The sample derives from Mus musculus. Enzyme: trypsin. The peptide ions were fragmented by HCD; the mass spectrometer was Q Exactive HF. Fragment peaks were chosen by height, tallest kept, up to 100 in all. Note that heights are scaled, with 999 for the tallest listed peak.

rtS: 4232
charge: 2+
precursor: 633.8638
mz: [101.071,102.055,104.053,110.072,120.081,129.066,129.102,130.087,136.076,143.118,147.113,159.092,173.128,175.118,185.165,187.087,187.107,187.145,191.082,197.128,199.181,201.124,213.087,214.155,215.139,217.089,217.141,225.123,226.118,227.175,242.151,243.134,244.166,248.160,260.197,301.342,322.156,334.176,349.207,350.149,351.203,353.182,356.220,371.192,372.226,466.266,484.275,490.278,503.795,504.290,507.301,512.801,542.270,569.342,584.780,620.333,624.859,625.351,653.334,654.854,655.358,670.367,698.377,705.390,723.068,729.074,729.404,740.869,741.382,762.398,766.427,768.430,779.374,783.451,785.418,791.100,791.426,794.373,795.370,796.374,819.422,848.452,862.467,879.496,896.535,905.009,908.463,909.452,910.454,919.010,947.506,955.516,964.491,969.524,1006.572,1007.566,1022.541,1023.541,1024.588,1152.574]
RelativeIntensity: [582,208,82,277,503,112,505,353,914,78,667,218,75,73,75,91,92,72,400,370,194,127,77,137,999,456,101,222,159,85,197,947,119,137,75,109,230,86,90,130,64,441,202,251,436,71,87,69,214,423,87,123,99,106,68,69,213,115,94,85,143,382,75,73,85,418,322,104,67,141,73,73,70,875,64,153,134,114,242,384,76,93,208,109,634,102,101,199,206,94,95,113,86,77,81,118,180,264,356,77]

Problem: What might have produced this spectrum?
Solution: ELQILYRGFK
Certainty: almost certain, 99%

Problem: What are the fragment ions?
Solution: 101.071: Imm-Q, 102.055: a1, 120.081: Imm-F, 129.102: y1-18, 130.087: y1-17, 136.076: Imm-Y, 147.113: y1, 199.181: IL-28 internal, 214.155: LQ-28 internal, 215.139: a2, 225.123: b2-18, 227.175: IL internal, 242.151: LQ internal, 243.134: b2, 334.176: y3-17, 351.203: y3, 353.182: b3-18, 371.192: b3, 466.266: b4-18, 484.275: b4, 490.278: y4-17, 504.290: y8-17(2+), 507.301: y4, 512.801: y8(2+), 569.342: y9(2+), 624.859: parent-18(2+), 625.351: parent-17(2+), 653.334: y5-17, 670.367: y5, 766.427: y6-17, 783.451: y6, 896.535: y7, 1007.566: y8-17, 1024.588: y8

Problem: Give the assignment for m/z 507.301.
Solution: m/z 507.301 is labelled y4, which refers to the last 4 residues (RGFK), charge 1+.

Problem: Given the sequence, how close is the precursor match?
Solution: The calculated m/z comes out at 633.8639, for an error of -0.1 ppm.

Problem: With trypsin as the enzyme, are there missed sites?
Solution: 1 missed, following R7.